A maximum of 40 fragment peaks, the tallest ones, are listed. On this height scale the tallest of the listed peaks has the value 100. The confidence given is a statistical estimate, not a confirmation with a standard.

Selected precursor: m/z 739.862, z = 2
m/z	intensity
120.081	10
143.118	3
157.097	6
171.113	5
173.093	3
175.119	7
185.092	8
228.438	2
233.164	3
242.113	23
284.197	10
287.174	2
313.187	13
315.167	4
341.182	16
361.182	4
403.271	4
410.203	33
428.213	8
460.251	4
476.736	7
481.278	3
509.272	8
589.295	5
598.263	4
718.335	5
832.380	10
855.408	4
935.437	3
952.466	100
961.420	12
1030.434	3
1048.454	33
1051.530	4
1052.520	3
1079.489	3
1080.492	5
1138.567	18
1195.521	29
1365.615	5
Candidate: IGIFSENEEVADR
Assignment confidence: near certain, 99%
Other possibilities: none
Modified residues: none | Chemical formula: C63H99N17O24 | Monoisotopic mass: 1477.7049 Da | Backbone bonds with an ion: 11 of 12 | Residues whose order the peaks leave open: A11-D12
Assignments: 120.081 is imm(F), 143.118 is a2, 171.113 is b2, 175.119 is y1, 284.197 is b3, 361.182 is y3, 460.251 is y4, 589.295 is y5, 598.263 is y10++, 718.335 is y6, 832.380 is y7, 961.420 is y8, 1030.434 is y9-H2O, 1048.454 is y9, 1195.521 is y10, 1365.615 is y12

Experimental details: The analysed material came from Rattus norvegicus. The sample: material: decellularized polycaprolactone fiber reinforced biotube. The digest was prepared with trypsin. Run on Orbitrap Fusion, fragmented with HCD.